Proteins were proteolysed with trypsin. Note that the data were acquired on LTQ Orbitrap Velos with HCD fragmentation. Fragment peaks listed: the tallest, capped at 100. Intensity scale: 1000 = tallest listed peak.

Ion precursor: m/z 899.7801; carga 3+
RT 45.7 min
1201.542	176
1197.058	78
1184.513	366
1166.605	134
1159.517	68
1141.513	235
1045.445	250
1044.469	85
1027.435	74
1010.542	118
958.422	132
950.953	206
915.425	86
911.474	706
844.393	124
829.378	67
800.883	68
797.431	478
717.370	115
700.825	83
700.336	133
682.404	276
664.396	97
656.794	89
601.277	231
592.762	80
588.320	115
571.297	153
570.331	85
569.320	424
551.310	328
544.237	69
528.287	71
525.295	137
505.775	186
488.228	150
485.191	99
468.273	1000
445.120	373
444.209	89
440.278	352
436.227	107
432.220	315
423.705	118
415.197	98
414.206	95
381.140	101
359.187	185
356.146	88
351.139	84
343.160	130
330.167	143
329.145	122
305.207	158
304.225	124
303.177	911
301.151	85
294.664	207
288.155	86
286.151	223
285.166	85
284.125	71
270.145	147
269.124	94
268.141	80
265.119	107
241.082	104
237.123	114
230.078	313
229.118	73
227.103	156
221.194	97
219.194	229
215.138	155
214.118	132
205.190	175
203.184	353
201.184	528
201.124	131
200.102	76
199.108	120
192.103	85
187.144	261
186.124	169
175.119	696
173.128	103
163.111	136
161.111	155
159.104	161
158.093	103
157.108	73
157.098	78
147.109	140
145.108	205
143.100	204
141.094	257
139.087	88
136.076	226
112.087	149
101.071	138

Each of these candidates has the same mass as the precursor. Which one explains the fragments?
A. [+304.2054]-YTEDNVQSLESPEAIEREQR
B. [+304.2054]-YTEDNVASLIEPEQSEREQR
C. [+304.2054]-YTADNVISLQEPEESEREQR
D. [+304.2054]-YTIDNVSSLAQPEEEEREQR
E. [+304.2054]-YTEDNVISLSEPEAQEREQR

Final answer: D, [+304.2054]-YTIDNVSSLAQPEEEEREQR. Matched b and y fragment ions: 9 for A, 11 for B, 10 for C, 21 for D and 9 for E.

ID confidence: very strong, 99%
Ion assignments: [(468.273, "b1"), (303.177, "y2"), (911.474, "b5"), (175.119, "y1"), (797.431, "b4"), (569.320, "b2"), (1184.513, "y9-NH3"), (440.278, "a1"), (551.310, "b2-H2O"), (432.220, "y3"), (230.078, "internal DN"), (682.404, "b3"), (187.144, "internal TI-CO"), (601.277, "y9++"), (136.076, "Imm-Y"), (286.151, "y2-NH3"), (294.664, "y4++"), (950.953, "y16++"), (359.187, "y5++"), (1201.542, "y9"), (186.124, "internal NV-CO"), (305.207, "whole tag"), (227.103, "internal PE"), (215.138, "internal TI"), (571.297, "y4-NH3"), (488.228, "y7++"), (112.087, "Imm-R-NH3"), (270.145, "internal SSL-H2O"), (330.167, "internal TID"), (101.071, "Imm-Q"), (1166.605, "b8-H2O"), (700.336, "y5-NH3"), (214.118, "internal NV"), (958.422, "y7-NH3"), (201.124, "internal SL"), (343.160, "internal IDN"), (844.393, "y14++"), (329.145, "internal DNV"), (199.108, "internal PE-CO"), (1010.542, "b6"), (423.705, "y6++"), (588.320, "y4"), (717.370, "y5"), (173.128, "internal SL-CO"), (158.093, "y1-NH3"), (485.191, "internal PEEE"), (415.197, "y3-NH3"), (664.396, "b3-H2O"), (414.206, "y3-H2O"), (656.794, "y10-NH3++"), (444.209, "internal TIDN"), (356.146, "internal PEE"), (288.155, "internal SSL"), (285.166, "y2-H2O"), (570.331, "b2 iso1"), (301.151, "internal NVS"), (700.825, "y11++"), (592.762, "y9-NH3++"), (200.102, "internal AQ"), (229.118, "internal ID"), (157.108, "y1-H2O"), (544.237, "y8-NH3++"), (800.883, "y13++"), (829.378, "y6-NH3")]